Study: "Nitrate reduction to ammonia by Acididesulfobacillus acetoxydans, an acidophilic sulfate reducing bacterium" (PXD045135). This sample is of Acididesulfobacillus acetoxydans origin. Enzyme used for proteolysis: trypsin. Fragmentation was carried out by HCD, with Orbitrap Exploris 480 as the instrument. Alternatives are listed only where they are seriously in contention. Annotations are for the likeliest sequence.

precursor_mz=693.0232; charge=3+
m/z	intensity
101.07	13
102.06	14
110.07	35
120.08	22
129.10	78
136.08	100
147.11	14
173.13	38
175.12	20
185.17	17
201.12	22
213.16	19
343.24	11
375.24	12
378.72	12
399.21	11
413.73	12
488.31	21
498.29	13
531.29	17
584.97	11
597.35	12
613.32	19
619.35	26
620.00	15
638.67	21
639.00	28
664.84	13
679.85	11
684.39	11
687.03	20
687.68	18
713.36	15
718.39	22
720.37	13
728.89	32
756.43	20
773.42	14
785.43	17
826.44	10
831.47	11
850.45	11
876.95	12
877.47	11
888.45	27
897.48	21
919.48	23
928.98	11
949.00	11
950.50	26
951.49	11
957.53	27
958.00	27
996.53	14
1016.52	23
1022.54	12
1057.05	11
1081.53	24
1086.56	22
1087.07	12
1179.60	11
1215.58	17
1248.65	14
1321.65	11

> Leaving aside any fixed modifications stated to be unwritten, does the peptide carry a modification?
No, there is none to report.

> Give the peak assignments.
imm(E) (102.06), imm(H) (110.07), imm(Y) (136.08), y1+ (175.12), y3+ (375.24), y6++ (378.72), y4+ (488.31), y5+ (619.35), y17+++ (638.67), y17+++ iso1 (639.00), y11++ (664.84), parent-H2O+++ (687.03), y12-NH3++ (720.37), y12++ (728.89), y6+ (756.43), y13++ (785.43), y16++ (928.98), y17-NH3++ (949.00), y9+ (1086.56), y10+ (1215.58), b12+ (1321.65)

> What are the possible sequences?
YGGTEIKIENTDHMILSR - almost certain